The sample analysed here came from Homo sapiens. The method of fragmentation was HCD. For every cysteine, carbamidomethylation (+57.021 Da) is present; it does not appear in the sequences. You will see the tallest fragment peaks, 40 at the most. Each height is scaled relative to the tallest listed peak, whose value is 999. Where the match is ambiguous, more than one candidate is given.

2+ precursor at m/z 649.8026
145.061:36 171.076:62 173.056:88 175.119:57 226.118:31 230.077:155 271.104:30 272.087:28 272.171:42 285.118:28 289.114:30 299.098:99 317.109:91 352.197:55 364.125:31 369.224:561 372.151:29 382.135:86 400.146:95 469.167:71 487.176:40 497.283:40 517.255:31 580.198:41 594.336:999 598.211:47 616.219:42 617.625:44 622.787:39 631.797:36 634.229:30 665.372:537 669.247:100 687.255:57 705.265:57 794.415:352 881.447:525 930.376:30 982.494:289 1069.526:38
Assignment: DGGSTSEAPQPPR 0.99
Modifications: none
Protein match: Mortality factor 4-like protein 2 (MORF4L2, Q15014)
Residues: 87-99
Neutral mass: 1297.591 Da
Order not shown by the fragments: D1-G2
Peak identities: 175.119 = y1, 272.171 = y2, 369.224 = y3, 497.283 = y4, 594.336 = y5, 665.372 = y6, 794.415 = y7, 881.447 = y8, 982.494 = y9, 1069.526 = y10, 173.056 = b2, 230.077 = b3, 317.109 = b4, 634.229 = b7, 705.265 = b8, 930.376 = b10, 352.197 = y3-NH3, 299.098 = b4-H2O, 400.146 = b5-H2O, 487.176 = b6-H2O, 616.219 = b7-H2O, 687.255 = b8-H2O, 145.061 = a2, 289.114 = a4, 226.118 = internal PQ